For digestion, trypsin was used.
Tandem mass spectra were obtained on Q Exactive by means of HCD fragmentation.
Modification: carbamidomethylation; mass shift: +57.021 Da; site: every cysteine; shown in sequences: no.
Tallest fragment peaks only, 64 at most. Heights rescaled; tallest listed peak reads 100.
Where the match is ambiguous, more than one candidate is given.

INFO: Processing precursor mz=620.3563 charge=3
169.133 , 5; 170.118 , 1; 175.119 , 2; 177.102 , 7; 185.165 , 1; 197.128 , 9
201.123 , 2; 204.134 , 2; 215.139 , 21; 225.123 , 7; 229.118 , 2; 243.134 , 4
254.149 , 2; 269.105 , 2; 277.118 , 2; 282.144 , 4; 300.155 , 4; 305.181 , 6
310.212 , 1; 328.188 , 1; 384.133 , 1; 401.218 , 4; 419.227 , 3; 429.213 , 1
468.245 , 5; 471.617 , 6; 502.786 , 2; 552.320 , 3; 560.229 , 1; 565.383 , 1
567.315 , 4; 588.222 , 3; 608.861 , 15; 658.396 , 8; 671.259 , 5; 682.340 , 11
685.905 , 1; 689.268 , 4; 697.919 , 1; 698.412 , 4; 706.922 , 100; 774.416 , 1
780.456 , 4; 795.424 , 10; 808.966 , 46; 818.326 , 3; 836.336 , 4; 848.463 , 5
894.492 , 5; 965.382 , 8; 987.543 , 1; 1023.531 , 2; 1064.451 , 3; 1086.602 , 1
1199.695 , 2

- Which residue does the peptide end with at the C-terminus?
  R, arginine.

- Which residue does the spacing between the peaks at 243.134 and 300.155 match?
  The spacing of 57.021 matches glycine (G), whose residue mass is 57.021.

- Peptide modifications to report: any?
  No, there is none to report.

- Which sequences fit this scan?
  EIGFPVLVRPSYVLGGR
Estimated probability: 99%

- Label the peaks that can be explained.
  169.133 int. PV-CO | 175.119 y1 | 197.128 int. PV | 215.139 a2 | 225.123 b2-H2O | 243.134 b2 | 282.144 b3-H2O | 300.155 b3 | 310.212 int. PVL | 401.218 int. GFPV | 429.213 b4-H2O | 502.786 y9²⁺ | 552.320 y10²⁺ | 565.383 int. PVLVR | 608.861 y11²⁺ | 658.396 y12²⁺ | 697.919 y13-H2O²⁺ | 698.412 y13-NH3²⁺ | 706.922 y13²⁺ | 780.456 y14²⁺ | 808.966 y15²⁺ | 848.463 y8 | 987.543 y9-NH3 | 1086.602 y10-NH3 | 1199.695 y11-NH3
Further peaks fit a co-eluting peptide: MHDGFTFEVLDVYTGK, charge 3, m/z 620.29; its peaks: 204.134 y2 | 269.105 b2 | 305.181 y3 | 384.133 b3 | 468.245 y4 | 567.315 y5 | 588.222 b5 | 682.340 y6 | 689.268 b6 | 795.424 y7 | 836.336 b7 | 894.492 y8 | 965.382 b8 | 1023.531 y9 | 1064.451 b9